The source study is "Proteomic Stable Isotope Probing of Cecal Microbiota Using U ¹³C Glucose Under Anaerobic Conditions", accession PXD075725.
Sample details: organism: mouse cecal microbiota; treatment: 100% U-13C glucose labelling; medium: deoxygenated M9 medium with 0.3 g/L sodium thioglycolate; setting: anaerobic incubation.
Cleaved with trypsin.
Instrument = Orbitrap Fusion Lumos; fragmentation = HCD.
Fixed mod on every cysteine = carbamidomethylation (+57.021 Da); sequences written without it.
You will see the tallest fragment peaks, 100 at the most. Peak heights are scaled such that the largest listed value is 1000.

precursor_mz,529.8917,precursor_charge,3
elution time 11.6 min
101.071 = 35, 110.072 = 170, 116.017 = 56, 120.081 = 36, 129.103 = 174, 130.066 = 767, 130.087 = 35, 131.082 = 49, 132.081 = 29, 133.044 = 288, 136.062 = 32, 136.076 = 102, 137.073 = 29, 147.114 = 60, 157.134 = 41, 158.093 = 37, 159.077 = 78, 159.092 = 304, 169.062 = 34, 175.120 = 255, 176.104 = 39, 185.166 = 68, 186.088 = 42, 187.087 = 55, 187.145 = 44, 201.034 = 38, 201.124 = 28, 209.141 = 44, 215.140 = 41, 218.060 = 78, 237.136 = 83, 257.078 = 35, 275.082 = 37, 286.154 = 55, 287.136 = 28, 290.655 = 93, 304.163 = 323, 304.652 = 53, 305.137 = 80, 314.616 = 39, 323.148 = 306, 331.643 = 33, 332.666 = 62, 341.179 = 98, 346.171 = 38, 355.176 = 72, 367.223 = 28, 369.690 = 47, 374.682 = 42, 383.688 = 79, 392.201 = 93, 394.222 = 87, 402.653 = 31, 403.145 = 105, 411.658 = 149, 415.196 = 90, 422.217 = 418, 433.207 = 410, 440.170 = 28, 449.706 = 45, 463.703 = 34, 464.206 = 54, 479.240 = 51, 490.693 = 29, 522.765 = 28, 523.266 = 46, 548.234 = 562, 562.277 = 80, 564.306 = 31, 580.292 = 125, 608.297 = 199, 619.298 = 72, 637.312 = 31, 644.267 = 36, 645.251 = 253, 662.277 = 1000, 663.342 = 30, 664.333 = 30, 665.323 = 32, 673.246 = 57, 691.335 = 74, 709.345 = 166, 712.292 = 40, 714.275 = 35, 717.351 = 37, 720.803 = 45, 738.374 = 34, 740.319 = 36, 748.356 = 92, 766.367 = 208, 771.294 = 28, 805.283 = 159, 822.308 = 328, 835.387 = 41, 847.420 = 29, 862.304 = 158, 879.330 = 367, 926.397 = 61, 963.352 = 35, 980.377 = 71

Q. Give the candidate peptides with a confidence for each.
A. {"GQHVWTGCNDEER": "99%"}

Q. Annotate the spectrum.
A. [(662.277, "y5"), (548.234, "y4"), (422.217, "b4"), (433.207, "y3"), (879.330, "y7"), (822.308, "y6"), (304.163, "y2"), (323.148, "b3"), (159.092, "imm(W)"), (133.044, "imm(C(cam))"), (175.120, "y1"), (645.251, "y5-17"), (766.367, "b7"), (608.297, "b5"), (110.072, "imm(H)"), (709.345, "b6"), (805.283, "y6-17"), (862.304, "y7-17"), (411.658, "y6(2+)"), (403.145, "y6-17(2+)"), (748.356, "b7-18"), (415.196, "y3-18"), (394.222, "a4"), (237.136, "int(HV)"), (305.137, "b3-18"), (383.688, "b7(2+)"), (159.077, "int(TG)"), (218.060, "int(GC)"), (691.335, "b6-18"), (355.176, "b6(2+)"), (980.377, "y8"), (926.397, "b8"), (286.154, "y2-18"), (304.652, "b5(2+)"), (131.082, "int(TG-28)"), (209.141, "int(HV-28)"), (374.682, "b7-18(2+)"), (186.088, "b2"), (346.171, "b6-18(2+)"), (158.093, "a2"), (275.082, "int(CN)"), (644.267, "y5-18"), (963.352, "y8-17"), (101.071, "imm(Q)"), (169.062, "b2-17"), (738.374, "a7"), (463.703, "b8(2+)"), (331.643, "y5(2+)"), (402.653, "y6-18(2+)"), (490.693, "y8(2+)"), (287.136, "y2-17"), (440.170, "y7(2+)")]

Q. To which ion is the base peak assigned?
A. Ion y5 is the peak at m/z 662.277: the last 5 residues (NDEER), charge 1+.